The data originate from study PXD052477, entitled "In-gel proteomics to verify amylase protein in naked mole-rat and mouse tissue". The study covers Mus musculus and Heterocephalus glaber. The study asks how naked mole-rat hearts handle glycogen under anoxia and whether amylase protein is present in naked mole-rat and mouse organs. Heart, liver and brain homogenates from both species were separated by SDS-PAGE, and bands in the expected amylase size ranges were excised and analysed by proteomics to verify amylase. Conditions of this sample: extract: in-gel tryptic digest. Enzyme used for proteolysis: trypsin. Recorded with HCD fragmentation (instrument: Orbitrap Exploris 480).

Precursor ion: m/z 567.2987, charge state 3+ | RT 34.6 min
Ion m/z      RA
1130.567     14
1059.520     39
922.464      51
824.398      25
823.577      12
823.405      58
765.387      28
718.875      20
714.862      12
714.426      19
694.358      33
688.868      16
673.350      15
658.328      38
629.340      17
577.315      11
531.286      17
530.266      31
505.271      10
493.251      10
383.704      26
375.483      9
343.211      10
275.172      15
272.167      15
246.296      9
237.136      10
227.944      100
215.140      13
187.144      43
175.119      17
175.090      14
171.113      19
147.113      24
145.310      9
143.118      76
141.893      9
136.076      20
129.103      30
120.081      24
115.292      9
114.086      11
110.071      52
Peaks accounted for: y1 175.119, y3 343.211, y5 531.286, y6 694.358, y7 823.405, y8 922.464, y9 1059.520, y9^2 530.266, y10 1130.567, y12^2 658.328, y13^2 714.862, y14^2 765.387, b2 171.113, b14-H2O^2 718.875, a2 143.118, int(IT-CO) 187.144, int(IT) 215.140, int(HV) 237.136, H immonium 110.071, Y immonium 136.076
Candidate: GITINAAHVEYSTPAR
Reliability: 99%
Modified residues: none | Precursor error: +3.1 ppm | Share of listed intensity explained: 58% | Backbone bonds with an ion: 11 of 15 | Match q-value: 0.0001 | Neutral mass: 1698.874 Da | Stretches of unproven order: G1-I2, N5-A6, S12-T13, P14-A15